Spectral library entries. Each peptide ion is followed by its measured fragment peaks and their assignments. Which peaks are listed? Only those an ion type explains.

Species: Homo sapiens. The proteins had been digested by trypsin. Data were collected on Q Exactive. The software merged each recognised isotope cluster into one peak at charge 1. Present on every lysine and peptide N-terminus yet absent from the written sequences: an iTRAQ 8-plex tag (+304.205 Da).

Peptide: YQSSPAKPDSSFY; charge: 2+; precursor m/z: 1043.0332
(305.210,8) [whole tag], (440.279,4) [a1], (468.275,16) [b1], (596.333,10) [b2], (601.398,3) [int. PAK], (665.355,2) [b3-H2O]
(683.364,5) [b3], (715.295,10) [y6], (752.385,6) [b4-H2O], (770.396,10) [b4], (938.495,9) [b6], (952.502,4) [b12++]
(1315.684,8) [y9], (1370.786,27) [b7], (1582.864,26) [b9], (1669.887,2) [b10], (1738.922,4) [b11-H2O], (1756.914,4) [b11]
(1885.999,3) [b12-H2O], (2085.071,100) [precursor]
Certainty: firm, 99%